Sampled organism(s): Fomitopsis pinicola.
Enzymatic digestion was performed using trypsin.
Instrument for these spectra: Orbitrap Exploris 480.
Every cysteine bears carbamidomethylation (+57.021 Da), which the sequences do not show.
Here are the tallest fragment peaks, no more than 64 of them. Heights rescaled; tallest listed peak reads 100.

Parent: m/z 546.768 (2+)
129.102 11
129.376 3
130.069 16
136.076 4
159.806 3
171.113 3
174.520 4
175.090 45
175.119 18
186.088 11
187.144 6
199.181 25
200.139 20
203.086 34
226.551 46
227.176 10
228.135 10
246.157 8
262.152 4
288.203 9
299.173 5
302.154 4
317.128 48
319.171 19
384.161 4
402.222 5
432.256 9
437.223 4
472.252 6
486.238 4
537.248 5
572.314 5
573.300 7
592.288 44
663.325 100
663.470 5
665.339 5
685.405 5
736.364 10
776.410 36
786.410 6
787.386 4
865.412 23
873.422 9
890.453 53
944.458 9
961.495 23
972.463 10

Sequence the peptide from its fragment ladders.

The precursor sits at m/z 546.768 with charge 2+, so the neutral mass is 1091.521 Da.

y ladder, starting at 19.018 for water plus a proton, read from the C-terminus:
y1 175.119: +156.101 = R
y2 262.152: +87.033 = S
y3 319.171: +57.019 = G
y4 432.256: +113.085 = L/I
y5 592.288: +160.032 = C(+57.02)
y6 663.325: +71.037 = A
y7 776.410: +113.085 = L/I
y8 890.453: +114.043 = N
y9 961.495: +71.042 = A
MH+ minus the last y ion: 131.03 = M

b fragments, read from the N-terminus, starting with one proton (1.007):
b2 203.086: +202.079 = possibly A + M, or D + S, or T + T
b3 317.128: +114.042 = N

Matched peptide: MANLACIGSR. Calculated mass: 1091.522 Da. The mass differences alone cannot distinguish L from I.

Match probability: 0.99
Interpreted peaks: 171.113 [internal IG], 175.090 [a2], 175.119 [y1], 186.088 [internal AN], 200.139 [internal NL-CO], 203.086 [b2], 228.135 [internal NL], 262.152 [y2], 299.173 [internal ANL], 317.128 [b3], 319.171 [y3], 432.256 [y4], 592.288 [y5], 663.325 [y6], 776.410 [y7], 873.422 [y8-NH3], 890.453 [y8], 944.458 [y9-NH3], 961.495 [y9]
Likely also present: LLEYTPEAR (2+), giving 227.176 [b2], 246.157 [y2], 472.252 [y4], 573.300 [y5], 736.364 [y6], 865.412 [y7]